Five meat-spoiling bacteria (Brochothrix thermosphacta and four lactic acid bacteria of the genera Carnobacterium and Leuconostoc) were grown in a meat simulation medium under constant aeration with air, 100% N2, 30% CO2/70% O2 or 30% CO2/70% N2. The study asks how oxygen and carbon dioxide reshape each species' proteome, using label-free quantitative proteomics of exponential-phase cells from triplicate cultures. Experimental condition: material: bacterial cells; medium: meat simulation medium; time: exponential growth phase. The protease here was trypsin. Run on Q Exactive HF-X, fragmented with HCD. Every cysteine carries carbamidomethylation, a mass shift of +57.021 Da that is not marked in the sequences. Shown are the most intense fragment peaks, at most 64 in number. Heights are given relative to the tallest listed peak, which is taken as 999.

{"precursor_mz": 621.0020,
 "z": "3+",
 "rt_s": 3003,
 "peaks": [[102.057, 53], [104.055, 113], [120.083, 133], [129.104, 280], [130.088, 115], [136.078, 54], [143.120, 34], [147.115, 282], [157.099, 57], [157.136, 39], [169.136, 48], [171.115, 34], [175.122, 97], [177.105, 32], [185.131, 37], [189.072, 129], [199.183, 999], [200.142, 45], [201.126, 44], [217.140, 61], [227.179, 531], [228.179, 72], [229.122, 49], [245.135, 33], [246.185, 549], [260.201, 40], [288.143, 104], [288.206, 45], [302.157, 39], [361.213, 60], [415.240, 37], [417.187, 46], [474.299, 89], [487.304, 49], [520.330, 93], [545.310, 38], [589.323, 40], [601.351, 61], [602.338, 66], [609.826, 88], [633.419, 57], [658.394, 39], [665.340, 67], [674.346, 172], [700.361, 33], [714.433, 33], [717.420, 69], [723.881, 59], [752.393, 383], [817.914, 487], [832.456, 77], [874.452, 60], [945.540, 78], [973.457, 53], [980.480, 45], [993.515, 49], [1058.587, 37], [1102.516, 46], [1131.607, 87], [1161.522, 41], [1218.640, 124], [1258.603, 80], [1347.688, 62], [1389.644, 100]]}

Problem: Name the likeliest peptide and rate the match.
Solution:
* LLMGVESGEIDKDIDVK	99%

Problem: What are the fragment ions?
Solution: 102.057 imm(E), 104.055 imm(M), 129.104 y1-H2O, 130.088 y1-NH3, 147.115 y1, 157.099 int GV, 189.072 int MG, 199.183 a2, 201.126 int VE-CO, 217.140 int LM-CO, 227.179 b2, 229.122 int VE, 245.135 int LM, 246.185 y2, 288.143 int MGV, 302.157 int LMG, 361.213 y3, 415.240 b4, 417.187 int MGVE, 474.299 y4, 589.323 y5, 609.826 y11²⁺, 665.340 y12-H2O²⁺, 674.346 y12²⁺, 717.420 y6, 723.881 y13²⁺, 752.393 y14²⁺, 817.914 y15²⁺, 832.456 y7, 874.452 y16²⁺, 945.540 y8, 1131.607 y10, 1218.640 y11, 1347.688 y12

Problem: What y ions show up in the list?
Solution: y1, y2, y3, y4, y5, y6, y7, y8, y10, y11, y12, y13, y14, y15 and y16.